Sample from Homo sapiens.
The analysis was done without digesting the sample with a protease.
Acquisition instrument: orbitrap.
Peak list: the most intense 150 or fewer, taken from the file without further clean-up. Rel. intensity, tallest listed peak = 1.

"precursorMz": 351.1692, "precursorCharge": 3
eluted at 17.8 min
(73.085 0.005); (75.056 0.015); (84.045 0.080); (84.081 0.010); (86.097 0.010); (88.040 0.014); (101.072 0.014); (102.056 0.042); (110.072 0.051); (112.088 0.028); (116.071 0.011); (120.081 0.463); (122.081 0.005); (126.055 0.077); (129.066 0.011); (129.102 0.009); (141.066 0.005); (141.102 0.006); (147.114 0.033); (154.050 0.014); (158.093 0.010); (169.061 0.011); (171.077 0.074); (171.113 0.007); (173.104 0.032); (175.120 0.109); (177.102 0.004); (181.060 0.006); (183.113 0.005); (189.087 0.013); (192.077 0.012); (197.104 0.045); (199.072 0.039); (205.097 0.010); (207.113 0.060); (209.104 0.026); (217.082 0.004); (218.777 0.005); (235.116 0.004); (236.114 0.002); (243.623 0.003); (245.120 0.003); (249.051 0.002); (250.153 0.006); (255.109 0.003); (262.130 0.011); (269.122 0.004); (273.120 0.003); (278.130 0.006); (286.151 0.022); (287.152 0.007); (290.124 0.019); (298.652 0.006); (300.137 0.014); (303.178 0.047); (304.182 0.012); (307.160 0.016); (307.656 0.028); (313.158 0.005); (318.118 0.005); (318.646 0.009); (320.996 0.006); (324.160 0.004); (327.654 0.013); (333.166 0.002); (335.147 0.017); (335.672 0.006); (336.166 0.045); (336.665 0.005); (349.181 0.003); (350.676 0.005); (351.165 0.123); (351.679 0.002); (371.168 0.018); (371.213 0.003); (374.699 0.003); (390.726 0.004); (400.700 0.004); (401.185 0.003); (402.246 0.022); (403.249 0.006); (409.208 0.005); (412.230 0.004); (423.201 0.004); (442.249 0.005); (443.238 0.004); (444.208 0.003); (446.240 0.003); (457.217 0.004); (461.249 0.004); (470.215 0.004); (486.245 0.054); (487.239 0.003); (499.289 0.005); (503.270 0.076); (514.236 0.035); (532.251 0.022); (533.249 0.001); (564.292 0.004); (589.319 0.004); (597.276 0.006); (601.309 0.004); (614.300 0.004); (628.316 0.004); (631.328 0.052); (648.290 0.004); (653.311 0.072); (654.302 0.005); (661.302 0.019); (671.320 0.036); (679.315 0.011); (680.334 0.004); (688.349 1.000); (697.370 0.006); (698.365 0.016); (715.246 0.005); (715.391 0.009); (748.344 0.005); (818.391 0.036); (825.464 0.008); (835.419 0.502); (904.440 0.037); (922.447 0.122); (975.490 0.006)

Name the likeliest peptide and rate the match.
ESFGQGRDR (very high, 99%)

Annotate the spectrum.
84.05 is imm(E-H2O), 88.04 is imm(D), 101.07 is imm(Q), 102.06 is a1+, 112.09 is imm(R-NH3), 120.08 is imm(F), 158.09 is y1-NH3+, 175.12 is y1+, 177.10 is FG-CO internal, 189.09 is a2+, 199.07 is b2-H2O+, 205.10 is FG internal, 217.08 is b2+, 243.62 is y4-NH3++, 273.12 is y2-NH3+, 307.16 is y5-H2O++, 307.66 is y5-NH3++, 335.67 is y6-H2O++, 336.17 is y6-NH3++, 336.67 is y6-NH3++ M+1, 409.21 is y7-H2O++, 457.22 is QGRD internal, 486.25 is y4-NH3+, 503.27 is y4+, 614.30 is y5-NH3+, 631.33 is y5+, 671.32 is y6-NH3+, 688.35 is y6+, 818.39 is y7-NH3+, 835.42 is y7+, 904.44 is y8-H2O+, 922.45 is y8+